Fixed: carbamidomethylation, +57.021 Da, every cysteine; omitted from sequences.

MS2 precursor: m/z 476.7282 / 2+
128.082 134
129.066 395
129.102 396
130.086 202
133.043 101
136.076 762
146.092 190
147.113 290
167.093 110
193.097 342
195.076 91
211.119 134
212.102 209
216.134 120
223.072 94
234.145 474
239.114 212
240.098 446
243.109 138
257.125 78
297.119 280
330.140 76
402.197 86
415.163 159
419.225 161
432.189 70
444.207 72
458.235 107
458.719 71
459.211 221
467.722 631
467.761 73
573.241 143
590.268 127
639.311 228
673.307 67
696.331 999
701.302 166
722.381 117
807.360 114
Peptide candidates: {"QQGYGGQSK": "very high, 99%"}
Mods: none
Molecular formula: C39H61N13O15
Precursor error: +0.9 ppm
Matched intensity: 69%
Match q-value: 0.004
From protein: 60S ribosomal protein L44 (LOC113497181, A0A7E5VVU2)
Observed mass: 951.442 Da
Fragment matches:
y1-H2O	129.10
y1-NH3	130.09
Y immonium	136.08
y1	147.11
y2-H2O	216.13
y2	234.15
b2-H2O	239.11
b2-NH3	240.10
GGQ internal	243.11
b2	257.13
b3-NH3	297.12
GGQS internal	330.14
y4-NH3	402.20
y4	419.23
y5-H2O	458.24
parent-H2O 2+	467.72
b6-H2O	573.24
y6	639.31
y7	696.33
b7-H2O	701.30
y8-NH3	807.36

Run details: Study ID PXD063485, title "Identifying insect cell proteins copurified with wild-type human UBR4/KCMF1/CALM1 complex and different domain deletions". The sample material stems from Trichoplusia ni. Experimental condition: strain: High Five cells; material: purified recombinant human UBR4/KCMF1/CALM1 complex with copurified insect proteins; extract: HisTrap affinity and size-exclusion purification. For digestion, trypsin was used. Data were collected with HCD fragmentation on Orbitrap Exploris 480.